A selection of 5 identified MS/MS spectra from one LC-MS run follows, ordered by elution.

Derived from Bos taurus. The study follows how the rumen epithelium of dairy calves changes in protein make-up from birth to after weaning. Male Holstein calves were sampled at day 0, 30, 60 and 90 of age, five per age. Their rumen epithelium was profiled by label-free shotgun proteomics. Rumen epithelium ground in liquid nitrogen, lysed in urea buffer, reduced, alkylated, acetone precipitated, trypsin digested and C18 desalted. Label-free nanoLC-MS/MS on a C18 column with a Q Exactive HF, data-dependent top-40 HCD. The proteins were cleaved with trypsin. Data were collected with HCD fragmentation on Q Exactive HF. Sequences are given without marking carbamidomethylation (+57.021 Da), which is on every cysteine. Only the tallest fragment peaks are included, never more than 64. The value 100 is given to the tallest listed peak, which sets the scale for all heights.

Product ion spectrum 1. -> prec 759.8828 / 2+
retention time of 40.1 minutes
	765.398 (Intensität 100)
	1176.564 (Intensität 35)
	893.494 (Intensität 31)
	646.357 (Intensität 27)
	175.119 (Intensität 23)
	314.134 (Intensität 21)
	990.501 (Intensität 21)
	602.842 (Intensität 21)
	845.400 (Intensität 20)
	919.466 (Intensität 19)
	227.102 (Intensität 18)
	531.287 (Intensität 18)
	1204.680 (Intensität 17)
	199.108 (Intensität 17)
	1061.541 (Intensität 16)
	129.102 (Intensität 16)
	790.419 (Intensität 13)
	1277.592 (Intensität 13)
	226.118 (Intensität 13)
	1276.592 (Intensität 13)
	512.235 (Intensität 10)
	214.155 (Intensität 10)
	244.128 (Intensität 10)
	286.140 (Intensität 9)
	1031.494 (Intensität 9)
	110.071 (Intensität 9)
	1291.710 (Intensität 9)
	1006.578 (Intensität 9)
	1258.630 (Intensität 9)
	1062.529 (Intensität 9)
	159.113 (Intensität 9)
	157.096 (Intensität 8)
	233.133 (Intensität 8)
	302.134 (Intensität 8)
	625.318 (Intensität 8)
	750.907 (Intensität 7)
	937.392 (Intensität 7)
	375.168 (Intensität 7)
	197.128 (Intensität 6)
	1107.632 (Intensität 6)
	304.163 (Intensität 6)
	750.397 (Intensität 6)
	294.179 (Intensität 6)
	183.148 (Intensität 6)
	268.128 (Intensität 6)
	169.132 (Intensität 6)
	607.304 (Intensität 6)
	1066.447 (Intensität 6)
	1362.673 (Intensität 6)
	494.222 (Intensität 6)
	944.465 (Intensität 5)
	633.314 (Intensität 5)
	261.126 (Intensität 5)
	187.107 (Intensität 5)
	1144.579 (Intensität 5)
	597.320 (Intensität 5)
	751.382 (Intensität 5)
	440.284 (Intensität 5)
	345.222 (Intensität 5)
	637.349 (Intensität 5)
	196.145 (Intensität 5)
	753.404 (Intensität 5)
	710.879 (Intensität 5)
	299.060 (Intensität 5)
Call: GVSVDAAECTALGLR
Certainty: 99%
Mods: only the fixed ones
Intensity explained: 26%
Source protein: Mitochondrial amidoxime reducing component 2 (MTARC2, Q1LZH1)
Assigned peaks:
	765.398 (Intensität 100) <?>
	1176.564 (Intensität 35) <y11>
	893.494 (Intensität 31) <?>
	646.357 (Intensität 27) <?>
	175.119 (Intensität 23) <y1>
	314.134 (Intensität 21) <?>
	990.501 (Intensität 21) <y9>
	602.842 (Intensität 21) <?>
	845.400 (Intensität 20) <?>
	919.466 (Intensität 19) <y8>
	227.102 (Intensität 18) <?>
	531.287 (Intensität 18) <?>
	1204.680 (Intensität 17) <?>
	199.108 (Intensität 17) <?>
	1061.541 (Intensität 16) <y10>
	129.102 (Intensität 16) <a2>
	790.419 (Intensität 13) <y7>
	1277.592 (Intensität 13) <?>
	226.118 (Intensität 13) <b3-H2O>
	1276.592 (Intensität 13) <?>
	512.235 (Intensität 10) <?>
	214.155 (Intensität 10) <?>
	244.128 (Intensität 10) <b3>
	286.140 (Intensität 9) <int VDA>
	1031.494 (Intensität 9) <?>
	110.071 (Intensität 9) <?>
	1291.710 (Intensität 9) <?>
	1006.578 (Intensität 9) <?>
	1258.630 (Intensität 9) <?>
	1062.529 (Intensität 9) <?>
	159.113 (Intensität 9) <?>
	157.096 (Intensität 8) <b2>
	233.133 (Intensität 8) <?>
	302.134 (Intensität 8) <int SVD>
	625.318 (Intensität 8) <?>
	750.907 (Intensität 7) <?>
	937.392 (Intensität 7) <?>
	375.168 (Intensität 7) <?>
	197.128 (Intensität 6) <?>
	1107.632 (Intensität 6) <?>
	304.163 (Intensität 6) <?>
	750.397 (Intensität 6) <?>
	294.179 (Intensität 6) <?>
	183.148 (Intensität 6) <?>
	268.128 (Intensität 6) <?>
	169.132 (Intensität 6) <?>
	607.304 (Intensität 6) <?>
	1066.447 (Intensität 6) <?>
	1362.673 (Intensität 6) <y13>
	494.222 (Intensität 6) <?>
	944.465 (Intensität 5) <?>
	633.314 (Intensität 5) <?>
	261.126 (Intensität 5) <?>
	187.107 (Intensität 5) <?>
	1144.579 (Intensität 5) <?>
	597.320 (Intensität 5) <?>
	751.382 (Intensität 5) <?>
	440.284 (Intensität 5) <?>
	345.222 (Intensität 5) <y3>
	637.349 (Intensität 5) <?>
	196.145 (Intensität 5) <?>
	753.404 (Intensität 5) <?>
	710.879 (Intensität 5) <?>
	299.060 (Intensität 5) <?>

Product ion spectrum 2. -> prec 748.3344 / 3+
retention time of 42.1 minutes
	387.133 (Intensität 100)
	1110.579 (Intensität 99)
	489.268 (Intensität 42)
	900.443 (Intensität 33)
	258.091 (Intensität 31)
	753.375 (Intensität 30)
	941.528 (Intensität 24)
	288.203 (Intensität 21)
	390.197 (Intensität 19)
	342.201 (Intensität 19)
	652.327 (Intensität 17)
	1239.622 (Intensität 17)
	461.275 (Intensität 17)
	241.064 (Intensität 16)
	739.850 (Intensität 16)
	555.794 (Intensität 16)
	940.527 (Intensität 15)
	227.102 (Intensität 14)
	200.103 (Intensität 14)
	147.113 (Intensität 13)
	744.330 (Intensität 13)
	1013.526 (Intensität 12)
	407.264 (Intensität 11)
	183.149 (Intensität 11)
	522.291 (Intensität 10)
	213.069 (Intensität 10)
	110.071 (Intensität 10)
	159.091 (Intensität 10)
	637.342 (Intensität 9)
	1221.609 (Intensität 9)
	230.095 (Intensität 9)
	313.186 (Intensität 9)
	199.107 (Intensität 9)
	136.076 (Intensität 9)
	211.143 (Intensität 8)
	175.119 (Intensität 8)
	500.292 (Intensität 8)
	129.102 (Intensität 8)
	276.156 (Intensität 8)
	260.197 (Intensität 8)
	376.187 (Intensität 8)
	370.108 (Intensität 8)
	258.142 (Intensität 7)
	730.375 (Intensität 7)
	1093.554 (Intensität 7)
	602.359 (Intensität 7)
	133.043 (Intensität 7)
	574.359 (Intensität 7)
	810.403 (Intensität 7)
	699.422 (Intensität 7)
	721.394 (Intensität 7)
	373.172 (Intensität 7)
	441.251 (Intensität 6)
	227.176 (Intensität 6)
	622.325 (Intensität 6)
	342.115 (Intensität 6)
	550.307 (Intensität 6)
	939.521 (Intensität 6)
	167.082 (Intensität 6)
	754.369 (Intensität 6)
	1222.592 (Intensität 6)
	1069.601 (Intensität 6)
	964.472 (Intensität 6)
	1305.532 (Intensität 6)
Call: SQQERDPWYDWDHPDLR
Certainty: 90%
Mods: none
Intensity explained: 9%
Source protein: NADH dehydrogenase [ubiquinone] 1 beta subcomplex subunit 8, mitochondrial (NDUFB8, Q02372)
Assigned peaks:
	387.133 (Intensität 100) <?>
	1110.579 (Intensität 99) <?>
	489.268 (Intensität 42) <?>
	900.443 (Intensität 33) <?>
	258.091 (Intensität 31) <?>
	753.375 (Intensität 30) <?>
	941.528 (Intensität 24) <?>
	288.203 (Intensität 21) <y2>
	390.197 (Intensität 19) <?>
	342.201 (Intensität 19) <?>
	652.327 (Intensität 17) <?>
	1239.622 (Intensität 17) <?>
	461.275 (Intensität 17) <?>
	241.064 (Intensität 16) <?>
	739.850 (Intensität 16) <?>
	555.794 (Intensität 16) <?>
	940.527 (Intensität 15) <?>
	227.102 (Intensität 14) <?>
	200.103 (Intensität 14) <?>
	147.113 (Intensität 13) <?>
	744.330 (Intensität 13) <b6>
	1013.526 (Intensität 12) <?>
	407.264 (Intensität 11) <?>
	183.149 (Intensität 11) <?>
	522.291 (Intensität 10) <?>
	213.069 (Intensität 10) <?>
	110.071 (Intensität 10) <H immonium>
	159.091 (Intensität 10) <W immonium>
	637.342 (Intensität 9) <y5>
	1221.609 (Intensität 9) <?>
	230.095 (Intensität 9) <?>
	313.186 (Intensität 9) <?>
	199.107 (Intensität 9) <?>
	136.076 (Intensität 9) <Y immonium>
	211.143 (Intensität 8) <?>
	175.119 (Intensität 8) <y1>
	500.292 (Intensität 8) <?>
	129.102 (Intensität 8) <?>
	276.156 (Intensität 8) <?>
	260.197 (Intensität 8) <?>
	376.187 (Intensität 8) <?>
	370.108 (Intensität 8) <?>
	258.142 (Intensität 7) <?>
	730.375 (Intensität 7) <?>
	1093.554 (Intensität 7) <?>
	602.359 (Intensität 7) <?>
	133.043 (Intensität 7) <?>
	574.359 (Intensität 7) <?>
	810.403 (Intensität 7) <?>
	699.422 (Intensität 7) <?>
	721.394 (Intensität 7) <?>
	373.172 (Intensität 7) <?>
	441.251 (Intensität 6) <?>
	227.176 (Intensität 6) <?>
	622.325 (Intensität 6) <?>
	342.115 (Intensität 6) <?>
	550.307 (Intensität 6) <?>
	939.521 (Intensität 6) <?>
	167.082 (Intensität 6) <?>
	754.369 (Intensität 6) <?>
	1222.592 (Intensität 6) <?>
	1069.601 (Intensität 6) <?>
	964.472 (Intensität 6) <?>
	1305.532 (Intensität 6) <?>
Looks chimeric with: CPEPLFTYVNEK (2+), giving y1 147.113, b2 258.091, y2 276.156, b3 387.133, y3 390.197, y4 489.268, y5 652.327, y6 753.375, y7 900.443, y8 1013.526, y9 1110.579, y10 1239.622

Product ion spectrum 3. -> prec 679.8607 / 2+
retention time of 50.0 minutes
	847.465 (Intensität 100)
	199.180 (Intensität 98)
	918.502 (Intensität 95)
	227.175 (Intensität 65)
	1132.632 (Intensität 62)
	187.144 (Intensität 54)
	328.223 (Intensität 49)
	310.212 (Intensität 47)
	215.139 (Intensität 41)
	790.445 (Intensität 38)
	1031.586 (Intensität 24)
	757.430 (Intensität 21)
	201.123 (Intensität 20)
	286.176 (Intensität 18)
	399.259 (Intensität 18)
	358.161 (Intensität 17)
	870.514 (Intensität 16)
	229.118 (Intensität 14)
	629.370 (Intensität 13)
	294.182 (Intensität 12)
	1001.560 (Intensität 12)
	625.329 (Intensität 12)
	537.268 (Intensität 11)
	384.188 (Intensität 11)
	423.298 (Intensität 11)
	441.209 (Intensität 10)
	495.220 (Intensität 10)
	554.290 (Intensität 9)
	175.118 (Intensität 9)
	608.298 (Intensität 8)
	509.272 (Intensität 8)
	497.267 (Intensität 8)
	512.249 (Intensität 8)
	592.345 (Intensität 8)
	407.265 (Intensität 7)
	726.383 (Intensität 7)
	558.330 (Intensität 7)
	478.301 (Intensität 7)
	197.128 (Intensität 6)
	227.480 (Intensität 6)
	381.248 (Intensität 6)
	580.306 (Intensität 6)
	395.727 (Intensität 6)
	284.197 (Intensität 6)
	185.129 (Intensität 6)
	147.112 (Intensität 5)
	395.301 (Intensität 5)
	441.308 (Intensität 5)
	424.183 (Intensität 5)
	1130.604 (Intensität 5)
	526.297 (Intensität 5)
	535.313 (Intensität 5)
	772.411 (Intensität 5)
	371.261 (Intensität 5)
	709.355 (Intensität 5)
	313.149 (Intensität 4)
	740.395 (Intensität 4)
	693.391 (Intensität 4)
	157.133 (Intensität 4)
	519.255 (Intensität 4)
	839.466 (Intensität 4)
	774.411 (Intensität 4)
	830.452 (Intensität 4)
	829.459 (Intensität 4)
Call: DLEMLQAAQALR
Certainty: 90%
Mods: none
Intensity explained: 12%
Source protein: Envoplakin (EVPL, E1B9N6)
Assigned peaks:
	847.465 (Intensität 100) <?>
	199.180 (Intensität 98) <?>
	918.502 (Intensität 95) <?>
	227.175 (Intensität 65) <?>
	1132.632 (Intensität 62) <?>
	187.144 (Intensität 54) <?>
	328.223 (Intensität 49) <?>
	310.212 (Intensität 47) <?>
	215.139 (Intensität 41) <?>
	790.445 (Intensität 38) <?>
	1031.586 (Intensität 24) <?>
	757.430 (Intensität 21) <y7>
	201.123 (Intensität 20) <a2>
	286.176 (Intensität 18) <?>
	399.259 (Intensität 18) <?>
	358.161 (Intensität 17) <b3>
	870.514 (Intensität 16) <y8>
	229.118 (Intensität 14) <b2>
	629.370 (Intensität 13) <y6>
	294.182 (Intensität 12) <?>
	1001.560 (Intensität 12) <y9>
	625.329 (Intensität 12) <?>
	537.268 (Intensität 11) <?>
	384.188 (Intensität 11) <?>
	423.298 (Intensität 11) <?>
	441.209 (Intensität 10) <?>
	495.220 (Intensität 10) <?>
	554.290 (Intensität 9) <?>
	175.118 (Intensität 9) <y1>
	608.298 (Intensität 8) <?>
	509.272 (Intensität 8) <?>
	497.267 (Intensität 8) <?>
	512.249 (Intensität 8) <?>
	592.345 (Intensität 8) <?>
	407.265 (Intensität 7) <?>
	726.383 (Intensität 7) <?>
	558.330 (Intensität 7) <y5>
	478.301 (Intensität 7) <?>
	197.128 (Intensität 6) <?>
	227.480 (Intensität 6) <?>
	381.248 (Intensität 6) <?>
	580.306 (Intensität 6) <?>
	395.727 (Intensität 6) <?>
	284.197 (Intensität 6) <?>
	185.129 (Intensität 6) <?>
	147.112 (Intensität 5) <?>
	395.301 (Intensität 5) <?>
	441.308 (Intensität 5) <?>
	424.183 (Intensität 5) <?>
	1130.604 (Intensität 5) <y10>
	526.297 (Intensität 5) <?>
	535.313 (Intensität 5) <?>
	772.411 (Intensität 5) <?>
	371.261 (Intensität 5) <?>
	709.355 (Intensität 5) <?>
	313.149 (Intensität 4) <?>
	740.395 (Intensität 4) <y7-NH3>
	693.391 (Intensität 4) <?>
	157.133 (Intensität 4) <?>
	519.255 (Intensität 4) <?>
	839.466 (Intensität 4) <?>
	774.411 (Intensität 4) <?>
	830.452 (Intensität 4) <?>
	829.459 (Intensität 4) <?>
Looks chimeric with: IITLAGPTNAIFK (2+), giving y1 147.112, b2 227.175, y2 294.182, b3 328.223, y3 407.265, b4 441.308, y4 478.301, y5 592.345, y6 693.391, y7 790.445, y8 847.465, y9 918.502, y10 1031.586, y11 1132.632

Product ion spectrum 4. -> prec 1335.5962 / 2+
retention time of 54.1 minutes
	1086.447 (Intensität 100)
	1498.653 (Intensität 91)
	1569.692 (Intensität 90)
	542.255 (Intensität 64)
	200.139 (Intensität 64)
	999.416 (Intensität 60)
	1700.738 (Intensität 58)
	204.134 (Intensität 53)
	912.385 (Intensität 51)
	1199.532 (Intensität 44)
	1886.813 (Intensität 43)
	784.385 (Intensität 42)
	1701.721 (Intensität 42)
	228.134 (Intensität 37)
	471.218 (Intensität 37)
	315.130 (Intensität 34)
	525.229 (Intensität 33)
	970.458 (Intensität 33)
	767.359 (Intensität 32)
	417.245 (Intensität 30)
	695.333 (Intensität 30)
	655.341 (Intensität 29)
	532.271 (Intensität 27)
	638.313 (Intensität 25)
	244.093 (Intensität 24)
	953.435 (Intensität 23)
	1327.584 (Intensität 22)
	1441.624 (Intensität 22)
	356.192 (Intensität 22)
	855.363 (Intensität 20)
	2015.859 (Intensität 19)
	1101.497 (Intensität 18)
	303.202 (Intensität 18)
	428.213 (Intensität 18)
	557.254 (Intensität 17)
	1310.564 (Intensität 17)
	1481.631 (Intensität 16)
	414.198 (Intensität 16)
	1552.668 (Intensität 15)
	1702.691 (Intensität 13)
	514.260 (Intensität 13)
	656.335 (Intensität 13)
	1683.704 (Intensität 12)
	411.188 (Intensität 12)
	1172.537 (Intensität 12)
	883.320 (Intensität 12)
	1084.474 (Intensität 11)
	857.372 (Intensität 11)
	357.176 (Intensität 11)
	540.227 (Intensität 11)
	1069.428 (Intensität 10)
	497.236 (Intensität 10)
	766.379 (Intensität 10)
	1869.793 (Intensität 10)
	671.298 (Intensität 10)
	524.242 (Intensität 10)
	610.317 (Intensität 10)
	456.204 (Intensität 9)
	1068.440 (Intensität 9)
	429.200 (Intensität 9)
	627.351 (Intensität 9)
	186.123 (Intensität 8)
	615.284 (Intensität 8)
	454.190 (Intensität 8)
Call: NIQDALEWMAGNQLSSGCYDNVGK
Certainty: 99%
Mods: only the fixed ones
Intensity explained: 87%
Source protein: Alpha-2-macroglobulin like 1 (A2ML1, F1MB32)
Assigned peaks:
	1086.447 (Intensität 100) <y10>
	1498.653 (Intensität 91) <y14>
	1569.692 (Intensität 90) <y15>
	542.255 (Intensität 64) <b5>
	200.139 (Intensität 64) <a2>
	999.416 (Intensität 60) <y9>
	1700.738 (Intensität 58) <y16>
	204.134 (Intensität 53) <y2>
	912.385 (Intensität 51) <y8>
	1199.532 (Intensität 44) <y11>
	1886.813 (Intensität 43) <y17>
	784.385 (Intensität 42) <b7>
	1701.721 (Intensität 42) <?>
	228.134 (Intensität 37) <b2>
	471.218 (Intensität 37) <b4>
	315.130 (Intensität 34) <int QDA>
	525.229 (Intensität 33) <b5-NH3>
	970.458 (Intensität 33) <b8>
	767.359 (Intensität 32) <b7-NH3>
	417.245 (Intensität 30) <y4>
	695.333 (Intensität 30) <y6>
	655.341 (Intensität 29) <b6>
	532.271 (Intensität 27) <y5>
	638.313 (Intensität 25) <b6-NH3>
	244.093 (Intensität 24) <int QD>
	953.435 (Intensität 23) <b8-NH3>
	1327.584 (Intensität 22) <y12>
	1441.624 (Intensität 22) <y13>
	356.192 (Intensität 22) <b3>
	855.363 (Intensität 20) <y7>
	2015.859 (Intensität 19) <y18>
	1101.497 (Intensität 18) <b9>
	303.202 (Intensität 18) <y3>
	428.213 (Intensität 18) <int IQDA>
	557.254 (Intensität 17) <?>
	1310.564 (Intensität 17) <y12-NH3>
	1481.631 (Intensität 16) <y14-NH3>
	414.198 (Intensität 16) <?>
	1552.668 (Intensität 15) <y15-NH3>
	1702.691 (Intensität 13) <?>
	514.260 (Intensität 13) <y5-H2O>
	656.335 (Intensität 13) <?>
	1683.704 (Intensität 12) <y16-NH3>
	411.188 (Intensität 12) <?>
	1172.537 (Intensität 12) <b10>
	883.320 (Intensität 12) <?>
	1084.474 (Intensität 11) <b9-NH3>
	857.372 (Intensität 11) <?>
	357.176 (Intensität 11) <int IQD>
	540.227 (Intensität 11) <?>
	1069.428 (Intensität 10) <y10-NH3>
	497.236 (Intensität 10) <?>
	766.379 (Intensität 10) <?>
	1869.793 (Intensität 10) <y17-NH3>
	671.298 (Intensität 10) <?>
	524.242 (Intensität 10) <b5-H2O>
	610.317 (Intensität 10) <?>
	456.204 (Intensität 9) <?>
	1068.440 (Intensität 9) <y10-H2O>
	429.200 (Intensität 9) <int DALE>
	627.351 (Intensität 9) <?>
	186.123 (Intensität 8) <y2-H2O>
	615.284 (Intensität 8) <?>
	454.190 (Intensität 8) <b4-NH3>

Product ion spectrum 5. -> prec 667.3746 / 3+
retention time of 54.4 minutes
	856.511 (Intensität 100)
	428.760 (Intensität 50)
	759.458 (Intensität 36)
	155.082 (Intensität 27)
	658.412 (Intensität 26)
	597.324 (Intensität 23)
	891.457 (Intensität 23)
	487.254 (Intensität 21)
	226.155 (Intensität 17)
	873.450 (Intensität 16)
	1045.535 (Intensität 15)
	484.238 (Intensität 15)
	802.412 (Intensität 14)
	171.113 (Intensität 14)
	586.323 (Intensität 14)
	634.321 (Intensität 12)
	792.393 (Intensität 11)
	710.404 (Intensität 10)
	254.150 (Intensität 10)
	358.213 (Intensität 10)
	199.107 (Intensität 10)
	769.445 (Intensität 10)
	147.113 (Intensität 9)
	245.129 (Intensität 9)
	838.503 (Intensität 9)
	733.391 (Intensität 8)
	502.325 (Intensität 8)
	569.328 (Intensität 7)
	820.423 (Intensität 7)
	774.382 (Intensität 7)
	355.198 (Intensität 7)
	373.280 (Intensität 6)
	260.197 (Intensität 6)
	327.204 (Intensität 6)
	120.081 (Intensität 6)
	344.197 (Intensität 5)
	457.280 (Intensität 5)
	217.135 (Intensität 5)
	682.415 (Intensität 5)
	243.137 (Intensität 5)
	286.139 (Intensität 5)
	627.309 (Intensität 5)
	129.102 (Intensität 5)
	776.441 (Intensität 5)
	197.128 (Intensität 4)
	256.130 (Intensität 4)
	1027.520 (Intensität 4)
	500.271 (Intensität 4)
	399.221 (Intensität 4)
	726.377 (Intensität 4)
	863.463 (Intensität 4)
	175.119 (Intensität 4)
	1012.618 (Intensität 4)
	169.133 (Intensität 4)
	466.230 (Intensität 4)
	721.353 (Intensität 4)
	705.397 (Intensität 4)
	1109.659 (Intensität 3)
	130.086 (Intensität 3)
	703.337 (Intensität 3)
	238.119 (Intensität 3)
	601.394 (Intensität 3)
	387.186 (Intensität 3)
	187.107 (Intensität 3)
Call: VPFLEFSAPGVPTGVELLK
Certainty: 98%
Mods: none
Intensity explained: 84%
Source protein: Sulfotransferase 1A1 (SULT1A1, P50227)
Assigned peaks:
	856.511 (Intensität 100) <y8>
	428.760 (Intensität 50) <y8^2>
	759.458 (Intensität 36) <y7>
	155.082 (Intensität 27) <int PG>
	658.412 (Intensität 26) <y6>
	597.324 (Intensität 23) <int PTGVEL>
	891.457 (Intensität 23) <b8>
	487.254 (Intensität 21) <int PFLE>
	226.155 (Intensität 17) <?>
	873.450 (Intensität 16) <b8-H2O>
	1045.535 (Intensität 15) <b10>
	484.238 (Intensität 15) <int PTGVE>
	802.412 (Intensität 14) <b7-H2O>
	171.113 (Intensität 14) <int PT-CO>
	586.323 (Intensität 14) <b5>
	634.321 (Intensität 12) <int PFLEF>
	792.393 (Intensität 11) <?>
	710.404 (Intensität 10) <?>
	254.150 (Intensität 10) <int PGV>
	358.213 (Intensität 10) <int PFL>
	199.107 (Intensität 10) <int PT>
	769.445 (Intensität 10) <?>
	147.113 (Intensität 9) <y1>
	245.129 (Intensität 9) <int PF>
	838.503 (Intensität 9) <y8-H2O>
	733.391 (Intensität 8) <b6>
	502.325 (Intensität 8) <y4>
	569.328 (Intensität 7) <?>
	820.423 (Intensität 7) <b7>
	774.382 (Intensität 7) <?>
	355.198 (Intensität 7) <int GVPT>
	373.280 (Intensität 6) <y3>
	260.197 (Intensität 6) <y2>
	327.204 (Intensität 6) <?>
	120.081 (Intensität 6) <F immonium>
	344.197 (Intensität 5) <b3>
	457.280 (Intensität 5) <b4>
	217.135 (Intensität 5) <int PF-CO>
	682.415 (Intensität 5) <?>
	243.137 (Intensität 5) <?>
	286.139 (Intensität 5) <int GVE>
	627.309 (Intensität 5) <?>
	129.102 (Intensität 5) <y1-H2O>
	776.441 (Intensität 5) <?>
	197.128 (Intensität 4) <b2>
	256.130 (Intensität 4) <int SAP>
	1027.520 (Intensität 4) <b10-H2O>
	500.271 (Intensität 4) <?>
	399.221 (Intensität 4) <int GVEL>
	726.377 (Intensität 4) <?>
	863.463 (Intensität 4) <a8>
	175.119 (Intensität 4) <?>
	1012.618 (Intensität 4) <?>
	169.133 (Intensität 4) <a2>
	466.230 (Intensität 4) <?>
	721.353 (Intensität 4) <int PFLEFS>
	705.397 (Intensität 4) <a6>
	1109.659 (Intensität 3) <y11>
	130.086 (Intensität 3) <y1-NH3>
	703.337 (Intensität 3) <?>
	238.119 (Intensität 3) <int SAP-H2O>
	601.394 (Intensität 3) <y5>
	387.186 (Intensität 3) <int TGVE>
	187.107 (Intensität 3) <?>